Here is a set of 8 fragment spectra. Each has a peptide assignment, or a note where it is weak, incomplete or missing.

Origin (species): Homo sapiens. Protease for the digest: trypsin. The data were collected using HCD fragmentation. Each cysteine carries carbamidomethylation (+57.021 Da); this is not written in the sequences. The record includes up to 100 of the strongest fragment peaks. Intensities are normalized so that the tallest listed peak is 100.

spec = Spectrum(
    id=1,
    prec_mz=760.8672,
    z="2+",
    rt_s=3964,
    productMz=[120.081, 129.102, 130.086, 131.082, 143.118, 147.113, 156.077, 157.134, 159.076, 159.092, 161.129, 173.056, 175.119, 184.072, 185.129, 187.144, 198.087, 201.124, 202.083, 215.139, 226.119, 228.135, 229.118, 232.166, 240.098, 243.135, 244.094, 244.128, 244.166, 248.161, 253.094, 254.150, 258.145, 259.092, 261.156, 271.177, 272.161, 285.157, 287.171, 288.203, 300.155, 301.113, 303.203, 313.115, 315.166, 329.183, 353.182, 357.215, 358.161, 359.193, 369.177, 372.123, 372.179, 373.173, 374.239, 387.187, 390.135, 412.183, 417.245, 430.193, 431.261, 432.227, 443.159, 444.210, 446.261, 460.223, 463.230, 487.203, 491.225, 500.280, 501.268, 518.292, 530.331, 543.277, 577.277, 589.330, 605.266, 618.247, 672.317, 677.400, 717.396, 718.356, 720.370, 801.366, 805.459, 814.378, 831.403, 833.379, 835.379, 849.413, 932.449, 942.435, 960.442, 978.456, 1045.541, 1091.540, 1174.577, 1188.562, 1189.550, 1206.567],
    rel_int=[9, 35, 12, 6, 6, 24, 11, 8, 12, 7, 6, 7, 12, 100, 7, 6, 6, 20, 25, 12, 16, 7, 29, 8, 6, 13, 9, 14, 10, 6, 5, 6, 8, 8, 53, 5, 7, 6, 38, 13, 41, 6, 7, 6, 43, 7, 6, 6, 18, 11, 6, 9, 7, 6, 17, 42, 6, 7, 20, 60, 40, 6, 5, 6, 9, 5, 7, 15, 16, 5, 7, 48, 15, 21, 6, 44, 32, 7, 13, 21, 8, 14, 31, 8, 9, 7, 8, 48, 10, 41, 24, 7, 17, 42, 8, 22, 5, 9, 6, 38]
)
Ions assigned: y1 +K = 147.11, y2 +N = 261.16, y3 +L = 374.24, y4 +G = 431.26, y5 +S = 518.29, y6 +A = 589.33, y7 +M = 720.37, y8 +E = 849.41, y9 +E = 978.46, y10 +L = 1091.54, y11 +D = 1206.57, b2 +(carb)-SA = 202.08, b3 +I = 315.17, b4 +D = 430.19, b5 +L = 543.28, b6 +E = 672.32, b7 +E = 801.37, y1-H2O = 129.10, y1-NH3 = 130.09, y2-NH3 = 244.13, y3-NH3 = 357.22, y5-H2O = 500.28, y5-NH3 = 501.27, y8-H2O = 831.40, y9-H2O = 960.44, y11-H2O = 1188.56, y11-NH3 = 1189.55, b2-H2O = 184.07, b4-H2O = 412.18, a3 = 287.17, internal AS-CO = 131.08, internal AI-CO = 157.13, internal AS = 159.08, internal AI = 185.13, internal ID-CO = 201.12, internal LE-CO = 215.14, internal LN = 228.14, internal ID = 229.12, internal LE = 243.14, internal SGL = 258.15, internal EE = 259.09, internal GLN = 285.16, internal AID = 300.16, internal ASGL = 329.18, internal DLE = 358.16, internal EEM-H2O = 372.12, internal LEE = 372.18, internal EEM = 390.14, internal DLEE = 487.20
Rank 1: (carb)-SAIDLEEMASGLNK
Match confidence: very strong
Could also be: none in contention

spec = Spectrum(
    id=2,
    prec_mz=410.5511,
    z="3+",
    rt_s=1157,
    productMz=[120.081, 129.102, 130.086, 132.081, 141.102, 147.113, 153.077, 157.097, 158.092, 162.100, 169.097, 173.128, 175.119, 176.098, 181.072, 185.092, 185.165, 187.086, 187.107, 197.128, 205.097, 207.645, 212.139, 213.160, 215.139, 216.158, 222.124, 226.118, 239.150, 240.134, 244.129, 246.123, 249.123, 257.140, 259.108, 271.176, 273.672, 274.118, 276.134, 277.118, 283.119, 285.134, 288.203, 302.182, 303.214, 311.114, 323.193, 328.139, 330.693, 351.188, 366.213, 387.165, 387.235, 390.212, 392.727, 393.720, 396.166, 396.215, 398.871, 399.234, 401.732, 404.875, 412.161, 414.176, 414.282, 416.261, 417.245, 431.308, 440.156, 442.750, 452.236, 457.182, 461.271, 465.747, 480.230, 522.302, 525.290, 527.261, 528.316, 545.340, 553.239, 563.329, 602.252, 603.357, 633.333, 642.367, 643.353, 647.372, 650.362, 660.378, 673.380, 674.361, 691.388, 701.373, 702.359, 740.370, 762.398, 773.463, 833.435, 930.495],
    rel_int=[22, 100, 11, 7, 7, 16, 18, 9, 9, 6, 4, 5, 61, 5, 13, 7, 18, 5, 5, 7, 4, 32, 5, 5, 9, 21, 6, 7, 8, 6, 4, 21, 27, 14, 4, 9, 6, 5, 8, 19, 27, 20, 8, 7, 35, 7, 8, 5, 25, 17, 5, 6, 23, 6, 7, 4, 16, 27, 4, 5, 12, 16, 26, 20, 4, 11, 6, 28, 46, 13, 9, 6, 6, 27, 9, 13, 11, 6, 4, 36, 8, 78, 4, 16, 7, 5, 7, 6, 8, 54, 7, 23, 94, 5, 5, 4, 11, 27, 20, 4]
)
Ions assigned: y1 +R = 175.12, y2 +K = 303.21, y3 +K = 431.31, y3²⁺ = 216.16, y4²⁺ +D = 273.67, y5 +G = 603.36, y5²⁺ = 302.18, y6 +G = 660.38, y6²⁺ = 330.69, y7 +L = 773.46, y7²⁺ = 387.24, y9²⁺ +FE = 525.29, b1 +(carb)-H = 181.07, b2 +F = 328.14, b3 +E = 457.18, y1-NH3 = 158.09, y3-NH3 = 414.28, y3-NH3²⁺ = 207.65, y6-H2O = 642.37, y6-NH3 = 643.35, y8-H2O²⁺ = 442.75, a1 = 153.08, prec-NH3³⁺ = 404.88, immonium F = 120.08
Rank 1: (carb)-HFELGGDKKR
Match confidence: very strong
Could also be: none in contention

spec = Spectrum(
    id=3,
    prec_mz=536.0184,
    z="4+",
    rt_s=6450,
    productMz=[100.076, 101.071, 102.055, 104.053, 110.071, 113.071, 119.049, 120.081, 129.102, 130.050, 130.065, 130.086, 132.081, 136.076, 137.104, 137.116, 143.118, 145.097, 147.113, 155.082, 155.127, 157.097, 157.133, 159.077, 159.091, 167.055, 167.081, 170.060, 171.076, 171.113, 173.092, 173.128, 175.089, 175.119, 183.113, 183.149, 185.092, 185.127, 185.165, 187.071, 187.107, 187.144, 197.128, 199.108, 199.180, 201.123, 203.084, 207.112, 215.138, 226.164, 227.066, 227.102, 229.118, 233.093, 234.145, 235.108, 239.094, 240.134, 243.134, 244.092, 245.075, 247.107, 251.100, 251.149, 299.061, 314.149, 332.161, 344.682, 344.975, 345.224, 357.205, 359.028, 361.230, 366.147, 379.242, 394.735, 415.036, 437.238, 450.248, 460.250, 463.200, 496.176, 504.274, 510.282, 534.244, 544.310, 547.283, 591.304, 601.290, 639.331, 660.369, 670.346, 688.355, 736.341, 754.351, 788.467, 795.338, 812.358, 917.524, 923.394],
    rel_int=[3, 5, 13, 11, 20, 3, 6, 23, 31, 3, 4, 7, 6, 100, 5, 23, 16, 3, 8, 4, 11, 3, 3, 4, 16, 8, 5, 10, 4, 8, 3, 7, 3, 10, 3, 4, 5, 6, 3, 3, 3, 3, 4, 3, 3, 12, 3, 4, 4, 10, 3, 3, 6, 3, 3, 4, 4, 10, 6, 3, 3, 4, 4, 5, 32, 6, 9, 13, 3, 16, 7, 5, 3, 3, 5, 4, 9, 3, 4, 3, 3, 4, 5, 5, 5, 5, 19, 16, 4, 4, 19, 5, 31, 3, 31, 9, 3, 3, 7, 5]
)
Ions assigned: y1 +R = 175.12, y3 +GI = 345.22, y4 +D = 460.25, y5 +S = 547.28, y6 +L = 660.37, y7 +K = 788.47, y7²⁺ = 394.74, y10²⁺ +AVE = 544.31, b6 = 795.34, b7 +Q = 923.39, y8-H2O²⁺ = 450.25, b4-NH3 = 534.24, immonium Q = 101.07, immonium E = 102.06, immonium M = 104.05, immonium H = 110.07, immonium W = 159.09
Rank 1: WLHNEDQMAVEKLSDGIR
Match confidence: very strong
Could also be: none in contention

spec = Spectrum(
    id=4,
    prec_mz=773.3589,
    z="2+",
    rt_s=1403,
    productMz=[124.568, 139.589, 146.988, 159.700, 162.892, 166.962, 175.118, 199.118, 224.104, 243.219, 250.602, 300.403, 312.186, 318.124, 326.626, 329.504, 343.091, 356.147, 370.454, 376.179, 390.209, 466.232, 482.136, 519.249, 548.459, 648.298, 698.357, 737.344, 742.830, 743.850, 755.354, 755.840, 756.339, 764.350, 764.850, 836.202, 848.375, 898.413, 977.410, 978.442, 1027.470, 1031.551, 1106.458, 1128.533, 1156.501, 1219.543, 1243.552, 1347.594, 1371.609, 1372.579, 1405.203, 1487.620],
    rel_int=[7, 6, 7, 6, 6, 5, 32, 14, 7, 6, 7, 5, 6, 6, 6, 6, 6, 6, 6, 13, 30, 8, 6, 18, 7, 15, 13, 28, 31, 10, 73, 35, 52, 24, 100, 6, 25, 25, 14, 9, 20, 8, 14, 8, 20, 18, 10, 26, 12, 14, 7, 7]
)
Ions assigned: y1 +R = 175.12, y3 +SQ = 390.21, y4 +E = 519.25, y5 +E = 648.30, y7 +AE = 848.38, y8 +E = 977.41, y9 +E = 1106.46, y10 +L = 1219.54, y11 +Q = 1347.59, b1 +(ac)-R = 199.12, b5 = 698.36, b7 +AE = 898.41, b8 +E = 1027.47, b9 +E = 1156.50, b10 +S = 1243.55, b11 +Q = 1371.61, prec-H2O²⁺ = 764.35, prec-NH3²⁺ = 764.85
Rank 1: (ac)-RQLEEAEEESQR
Match confidence: very strong
Could also be: none in contention

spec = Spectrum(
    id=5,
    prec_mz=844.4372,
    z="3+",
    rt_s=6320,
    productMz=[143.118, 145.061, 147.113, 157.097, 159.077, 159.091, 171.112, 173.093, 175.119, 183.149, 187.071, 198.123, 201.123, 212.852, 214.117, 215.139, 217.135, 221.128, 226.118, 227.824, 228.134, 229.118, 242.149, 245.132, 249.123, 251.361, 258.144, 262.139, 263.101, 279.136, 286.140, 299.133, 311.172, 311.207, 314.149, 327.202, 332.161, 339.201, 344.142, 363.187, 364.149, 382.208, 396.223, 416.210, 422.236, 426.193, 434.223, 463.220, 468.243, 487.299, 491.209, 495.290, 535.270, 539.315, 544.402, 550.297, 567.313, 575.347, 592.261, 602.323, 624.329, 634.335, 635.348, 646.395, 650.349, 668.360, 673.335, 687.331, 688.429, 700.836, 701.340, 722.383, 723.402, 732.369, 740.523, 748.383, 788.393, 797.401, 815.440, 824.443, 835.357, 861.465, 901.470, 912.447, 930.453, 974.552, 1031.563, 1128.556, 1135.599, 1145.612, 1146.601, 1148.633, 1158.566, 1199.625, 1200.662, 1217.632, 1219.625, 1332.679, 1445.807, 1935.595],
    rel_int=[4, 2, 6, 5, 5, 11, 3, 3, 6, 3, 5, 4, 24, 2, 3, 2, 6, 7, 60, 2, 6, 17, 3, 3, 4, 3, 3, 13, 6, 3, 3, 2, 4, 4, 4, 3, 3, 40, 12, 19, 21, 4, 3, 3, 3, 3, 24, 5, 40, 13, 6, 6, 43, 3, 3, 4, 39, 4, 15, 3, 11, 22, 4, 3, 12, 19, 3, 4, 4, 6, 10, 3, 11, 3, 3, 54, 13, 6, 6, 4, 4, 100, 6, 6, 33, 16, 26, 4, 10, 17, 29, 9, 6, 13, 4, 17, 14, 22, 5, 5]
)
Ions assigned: y1 +K = 147.11, y2 +D = 262.14, y3 +T = 363.19, y4 +A = 434.22, y5 +T = 535.27, y6 +V = 634.34, y7 +N = 748.38, y8 +L = 861.47, y9 +I = 974.55, y10 +G = 1031.56, y11 +N(deam) = 1146.60, y12 +A = 1217.63, b2 +GV = 157.10, b4 +PQ = 382.21, b5 +I = 495.29, b6 +E = 624.33, b7 +V = 723.40, b8 +T = 824.44, b11 +FDI = 1199.63, y3-H2O²⁺ = 173.09, y4-H2O = 416.21, y8-H2O²⁺ = 422.24, internal GI-CO = 143.12, internal DA-CO = 159.08, internal GI = 171.11, internal DA = 187.07, internal PQ-CO = 198.12, internal VT = 201.12, internal NV = 214.12, internal TF-CO = 221.13, internal PQ = 226.12, internal LN = 228.13, internal EV = 229.12, internal QI = 242.15, internal TF = 249.12, internal FD = 263.10, internal N(deam)GI = 286.14, internal LNV = 327.20, internal PQI = 339.20, internal DID = 344.14, internal TFD = 364.15, internal VTFD = 463.22, internal PQIE = 468.24, internal FDID = 491.21, internal PQIEV = 567.31, internal PQIEVT = 668.36
Rank 1: GVPQIEVTFDIDAN(deam)GILNVTATDK
Match confidence: very strong
Could also be: none in contention

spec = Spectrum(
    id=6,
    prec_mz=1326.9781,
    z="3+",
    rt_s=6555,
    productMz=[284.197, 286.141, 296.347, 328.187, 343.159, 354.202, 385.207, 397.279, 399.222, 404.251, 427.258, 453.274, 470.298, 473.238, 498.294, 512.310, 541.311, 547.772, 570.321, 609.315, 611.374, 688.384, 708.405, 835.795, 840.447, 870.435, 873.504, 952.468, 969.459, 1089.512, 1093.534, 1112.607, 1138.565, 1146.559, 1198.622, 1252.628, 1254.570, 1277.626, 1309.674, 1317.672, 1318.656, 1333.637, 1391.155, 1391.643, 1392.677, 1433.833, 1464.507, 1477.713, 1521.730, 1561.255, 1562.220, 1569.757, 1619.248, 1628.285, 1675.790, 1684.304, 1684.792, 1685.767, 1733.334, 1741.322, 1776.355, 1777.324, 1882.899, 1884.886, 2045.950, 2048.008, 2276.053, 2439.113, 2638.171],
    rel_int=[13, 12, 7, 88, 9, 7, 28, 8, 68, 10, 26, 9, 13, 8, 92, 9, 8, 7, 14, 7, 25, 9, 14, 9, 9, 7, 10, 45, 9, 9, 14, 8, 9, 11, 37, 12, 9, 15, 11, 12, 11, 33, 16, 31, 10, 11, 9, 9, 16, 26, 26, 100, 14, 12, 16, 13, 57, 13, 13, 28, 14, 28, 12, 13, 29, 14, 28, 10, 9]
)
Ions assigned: y4 = 404.25, y5 +H = 541.31, y6 +F = 688.38, y8 +GK = 873.50, y11 +STH = 1198.62, y16 = 1882.90, y17 +Y = 2045.95, y19 +MV = 2276.05, y20 +Y = 2439.11, y22²⁺ +LN = 1333.64, y23²⁺ +D = 1391.16, y26²⁺ +PFI = 1569.76, y28²⁺ +ND = 1684.30, y30²⁺ +AI = 1776.36, b3 +VDI = 328.19, b4 +V = 427.26, b5 +A = 498.29, b6 +I = 611.37, b8 +ND = 840.45, y26-NH3²⁺ = 1561.26, y28-NH3²⁺ = 1675.79, b7-NH3 = 708.41, a5 = 470.30, internal IVA = 284.20, internal DIVA = 399.22, internal DPFI = 473.24, y28²⁺ M+1 = 1684.79
Rank 1: VDIVAINDPFIDLNYMVYMFQYDSTHGKFHGTVK selected as M+1
Match confidence: strong
Could also be: none in contention

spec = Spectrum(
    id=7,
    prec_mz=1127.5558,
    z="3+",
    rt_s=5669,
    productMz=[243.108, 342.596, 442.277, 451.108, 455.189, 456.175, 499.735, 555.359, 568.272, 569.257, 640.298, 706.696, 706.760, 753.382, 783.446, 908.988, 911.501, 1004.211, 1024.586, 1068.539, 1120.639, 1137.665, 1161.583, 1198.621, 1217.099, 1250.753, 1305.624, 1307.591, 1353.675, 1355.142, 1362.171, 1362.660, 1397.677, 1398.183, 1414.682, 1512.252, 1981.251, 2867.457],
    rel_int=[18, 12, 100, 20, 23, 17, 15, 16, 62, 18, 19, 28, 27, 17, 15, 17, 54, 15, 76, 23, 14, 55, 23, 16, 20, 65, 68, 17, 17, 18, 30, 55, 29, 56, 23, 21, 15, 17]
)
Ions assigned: y4 = 442.28, y5 +L = 555.36, y7 +NN = 783.45, y8 +Q = 911.50, y9 +L = 1024.59, y10 +L = 1137.67, y11 +L = 1250.75, y16²⁺ = 908.99, y19²⁺ +GFD = 1068.54, y20²⁺ +W = 1161.58, y22²⁺ +CQ = 1305.62, y23²⁺ +I = 1362.17, y24²⁺ +A = 1397.68, y10-NH3 = 1120.64, y21-NH3²⁺ = 1217.10, b5-H2O = 455.19, b5-NH3 = 456.18, b6-H2O = 568.27, b6-NH3 = 569.26, b7-NH3 = 640.30, b8-NH3 = 753.38, internal QN = 243.11, y24²⁺ M+1 = 1398.18
Rank 1: ETGANLAICQWGFDDEANHLLLQNNLPAVR selected as M+1
Match confidence: strong
Could also be: none in contention

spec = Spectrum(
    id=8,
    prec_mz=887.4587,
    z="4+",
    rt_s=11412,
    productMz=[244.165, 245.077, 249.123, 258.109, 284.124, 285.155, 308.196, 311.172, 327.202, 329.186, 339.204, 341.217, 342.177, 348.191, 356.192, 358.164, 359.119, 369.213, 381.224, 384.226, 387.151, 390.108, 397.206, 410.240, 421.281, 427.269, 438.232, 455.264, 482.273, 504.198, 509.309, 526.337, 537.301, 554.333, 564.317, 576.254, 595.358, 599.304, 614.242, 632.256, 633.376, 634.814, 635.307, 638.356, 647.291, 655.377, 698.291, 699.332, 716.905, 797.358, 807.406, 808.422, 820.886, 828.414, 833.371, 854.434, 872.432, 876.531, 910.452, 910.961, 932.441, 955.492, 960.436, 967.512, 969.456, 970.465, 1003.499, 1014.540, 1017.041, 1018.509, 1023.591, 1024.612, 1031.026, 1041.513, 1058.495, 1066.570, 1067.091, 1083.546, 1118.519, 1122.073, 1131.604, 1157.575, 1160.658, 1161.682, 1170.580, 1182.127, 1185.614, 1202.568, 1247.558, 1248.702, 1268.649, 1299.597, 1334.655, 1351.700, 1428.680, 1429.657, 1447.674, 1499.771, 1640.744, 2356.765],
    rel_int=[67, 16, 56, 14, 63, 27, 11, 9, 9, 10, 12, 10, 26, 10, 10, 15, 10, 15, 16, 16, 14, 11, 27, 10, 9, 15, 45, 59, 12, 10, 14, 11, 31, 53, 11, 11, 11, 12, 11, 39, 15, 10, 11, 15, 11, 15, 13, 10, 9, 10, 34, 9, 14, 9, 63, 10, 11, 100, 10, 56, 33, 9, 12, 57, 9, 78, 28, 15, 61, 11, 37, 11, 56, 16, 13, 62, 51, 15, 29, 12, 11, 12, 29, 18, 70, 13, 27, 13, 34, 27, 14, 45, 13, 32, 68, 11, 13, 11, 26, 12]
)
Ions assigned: y2 +PK = 244.17, y3 +H = 381.22, y4 +T = 482.27, y5 +L = 595.36, y8 +PAL = 876.53, y9 +F = 1023.59, y10 +H = 1160.66, y16²⁺ = 910.96, y17²⁺ +L = 967.51, y18²⁺ +V = 1017.04, y19²⁺ +V = 1066.57, b4 = 342.18, b5 +I = 455.26, b6 +V = 554.33, b7 +T = 655.38, y20-NH3²⁺ = 1122.07, b5-NH3 = 438.23, b6-NH3 = 537.30, b7-NH3 = 638.36, b10-H2O = 910.45, a5 = 427.27, a6 = 526.34, internal GNI = 285.16, internal NIV = 327.20, internal VGNI = 384.23, internal NCD = 390.11, internal PALLTH = 633.38
Rank 1: AVGNIVTGTDEQTQVVLNCDALSHFPALLTHPK selected as M+1
Match confidence: moderate
Could also be: AVGNIVTGTDEQ(deam)TQVVLNCDALSHFPALLTHPK (very weak)